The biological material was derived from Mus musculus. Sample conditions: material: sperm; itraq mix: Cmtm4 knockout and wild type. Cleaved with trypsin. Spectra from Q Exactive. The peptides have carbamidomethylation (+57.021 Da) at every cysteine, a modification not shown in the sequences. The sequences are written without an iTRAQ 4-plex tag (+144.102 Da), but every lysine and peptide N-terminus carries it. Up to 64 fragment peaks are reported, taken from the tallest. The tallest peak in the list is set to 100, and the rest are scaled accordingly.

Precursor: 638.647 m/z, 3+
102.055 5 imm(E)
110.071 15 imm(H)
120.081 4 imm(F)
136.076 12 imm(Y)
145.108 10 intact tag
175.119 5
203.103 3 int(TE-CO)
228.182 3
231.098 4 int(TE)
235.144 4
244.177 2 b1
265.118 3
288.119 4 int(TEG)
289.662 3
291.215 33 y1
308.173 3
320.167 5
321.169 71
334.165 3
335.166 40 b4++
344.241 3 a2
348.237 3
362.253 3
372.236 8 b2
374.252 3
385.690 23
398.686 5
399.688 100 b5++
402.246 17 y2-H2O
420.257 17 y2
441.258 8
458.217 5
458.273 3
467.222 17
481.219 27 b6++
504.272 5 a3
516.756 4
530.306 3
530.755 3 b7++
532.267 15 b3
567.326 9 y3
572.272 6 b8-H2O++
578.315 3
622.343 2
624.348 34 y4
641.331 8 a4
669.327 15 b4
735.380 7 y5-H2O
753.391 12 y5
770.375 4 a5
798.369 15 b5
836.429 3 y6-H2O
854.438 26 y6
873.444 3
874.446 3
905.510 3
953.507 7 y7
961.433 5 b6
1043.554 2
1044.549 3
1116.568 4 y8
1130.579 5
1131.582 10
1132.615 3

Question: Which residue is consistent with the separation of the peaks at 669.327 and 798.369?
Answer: That is a gap of 129.042, so it matches glutamate (E) (residue mass 129.043).

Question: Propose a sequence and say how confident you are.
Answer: VQCHEYVTEGFEK
Certainty: confident, 99%